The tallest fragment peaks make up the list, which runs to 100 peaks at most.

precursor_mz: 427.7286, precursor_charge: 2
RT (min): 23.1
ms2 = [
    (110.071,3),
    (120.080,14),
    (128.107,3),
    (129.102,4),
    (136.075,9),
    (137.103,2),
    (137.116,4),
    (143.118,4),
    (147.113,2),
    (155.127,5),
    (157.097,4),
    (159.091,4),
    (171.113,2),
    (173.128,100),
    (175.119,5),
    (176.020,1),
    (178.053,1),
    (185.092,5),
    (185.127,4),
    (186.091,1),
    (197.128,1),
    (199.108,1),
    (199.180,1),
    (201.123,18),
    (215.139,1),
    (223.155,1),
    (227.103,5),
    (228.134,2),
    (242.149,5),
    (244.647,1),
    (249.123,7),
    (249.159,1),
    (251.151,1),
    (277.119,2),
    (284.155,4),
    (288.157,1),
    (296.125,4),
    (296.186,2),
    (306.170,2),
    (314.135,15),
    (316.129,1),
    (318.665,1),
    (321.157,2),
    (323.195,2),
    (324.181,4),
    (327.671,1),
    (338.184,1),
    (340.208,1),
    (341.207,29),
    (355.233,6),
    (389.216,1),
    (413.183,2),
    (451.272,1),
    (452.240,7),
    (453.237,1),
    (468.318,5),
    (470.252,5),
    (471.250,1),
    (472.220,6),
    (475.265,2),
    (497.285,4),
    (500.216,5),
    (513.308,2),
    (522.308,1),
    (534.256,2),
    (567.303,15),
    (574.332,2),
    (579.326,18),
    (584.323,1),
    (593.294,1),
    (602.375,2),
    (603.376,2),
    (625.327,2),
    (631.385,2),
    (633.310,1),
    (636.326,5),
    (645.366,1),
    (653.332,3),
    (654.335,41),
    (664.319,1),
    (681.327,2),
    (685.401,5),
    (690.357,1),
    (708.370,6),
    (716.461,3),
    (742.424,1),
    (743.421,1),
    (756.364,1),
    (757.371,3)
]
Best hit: SISPEWK(+8), confident
Chemical formula: C33[13C]6H59N7[15N]2O12 | Calculated monoisotopic mass: 853.4425 Da | Precursor error: +0.2 ppm | Bonds covered: 5 of 6 | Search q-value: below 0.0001 | Species: Homo sapiens | Precursor neutral mass: 853.443 Da | Residues the ladder does not order: S1-I2
Matched peaks: 137.116 -> y1-H2O; 155.127 -> y1; 157.097 -> int. SP-CO; 159.091 -> immonium W; 173.128 -> a2; 185.092 -> int. SP; 199.108 -> int. PE-CO; 201.123 -> b2; 227.103 -> int. PE; 284.155 -> y4(2+); 288.157 -> b3; 296.125 -> int. SPE-H2O; 314.135 -> int. SPE; 316.129 -> int. EW; 318.665 -> y5-H2O(2+); 323.195 -> y2-H2O; 324.181 -> y2-NH3; 327.671 -> y5(2+); 341.207 -> y2; 413.183 -> int. PEW; 452.240 -> y3-H2O; 470.252 -> y3; 500.216 -> int. SPEW; 567.303 -> y4; 636.326 -> y5-H2O; 654.335 -> y5

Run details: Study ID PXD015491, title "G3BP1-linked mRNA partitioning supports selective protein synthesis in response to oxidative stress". Taxonomy: Homo sapiens. Experimental condition: strain: PC-3; material: cells; extract: streptavidin pull-down of APEX-biotinylated proteins; silac mix: light empty-vector APEX control and heavy APEX-G3BP1. Enzymatic digestion was performed using trypsin. The peptide ions were fragmented by HCD; the mass spectrometer was Orbitrap Fusion Lumos.